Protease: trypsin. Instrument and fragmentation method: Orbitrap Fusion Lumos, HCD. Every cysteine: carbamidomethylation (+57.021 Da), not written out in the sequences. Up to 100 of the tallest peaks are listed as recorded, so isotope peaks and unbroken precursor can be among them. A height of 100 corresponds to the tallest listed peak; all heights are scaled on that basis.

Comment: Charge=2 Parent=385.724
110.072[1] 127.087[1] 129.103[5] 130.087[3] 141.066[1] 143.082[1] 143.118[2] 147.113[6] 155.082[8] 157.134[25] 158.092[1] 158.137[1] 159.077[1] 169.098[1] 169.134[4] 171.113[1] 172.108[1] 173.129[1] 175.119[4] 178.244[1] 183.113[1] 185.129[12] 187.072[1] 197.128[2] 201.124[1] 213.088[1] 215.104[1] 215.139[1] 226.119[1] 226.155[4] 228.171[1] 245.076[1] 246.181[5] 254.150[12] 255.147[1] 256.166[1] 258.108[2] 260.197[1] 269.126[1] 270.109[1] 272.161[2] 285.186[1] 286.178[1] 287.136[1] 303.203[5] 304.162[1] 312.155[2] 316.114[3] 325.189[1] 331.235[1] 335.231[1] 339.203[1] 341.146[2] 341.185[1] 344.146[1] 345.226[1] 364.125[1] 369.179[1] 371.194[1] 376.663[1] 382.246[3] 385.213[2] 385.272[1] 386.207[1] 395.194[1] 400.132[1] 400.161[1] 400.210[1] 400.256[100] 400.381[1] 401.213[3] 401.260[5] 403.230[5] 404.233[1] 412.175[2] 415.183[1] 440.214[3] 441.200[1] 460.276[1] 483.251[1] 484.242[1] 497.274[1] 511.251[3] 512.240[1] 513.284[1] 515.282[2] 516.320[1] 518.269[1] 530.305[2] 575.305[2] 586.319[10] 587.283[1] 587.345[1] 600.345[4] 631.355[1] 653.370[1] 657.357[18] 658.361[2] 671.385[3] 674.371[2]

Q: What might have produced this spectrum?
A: LAADPGVK - very strong

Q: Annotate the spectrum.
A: y1 147.113, y2 246.181, y3 303.203, y4 400.256, y5 515.282, y6 586.319, y7 657.357, b2 185.129, b3 256.166, b4 371.194, y1-H2O 129.103, y1-NH3 130.087, y3-NH3 286.178, y4-H2O 382.246, y5-H2O 497.274, a2 157.134, a3 228.171, internal PG-CO 127.087, internal AA 143.082, internal PG 155.082, internal AD-CO 159.077, internal AD 187.072, internal DP 213.088, internal PGV 254.150, internal AAD 258.108, internal DPG 270.109, internal ADPG 341.146, internal DPGV 369.179, a2 iso1 158.137, y4 iso1 401.260, y7 iso1 658.361

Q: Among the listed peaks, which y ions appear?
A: y1, y2, y3, y4, y5, y6 and y7.

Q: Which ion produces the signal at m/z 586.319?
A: It is y6 at m/z 586.319: the last 6 residues (ADPGVK), charge 1+.

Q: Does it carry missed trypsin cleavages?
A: No.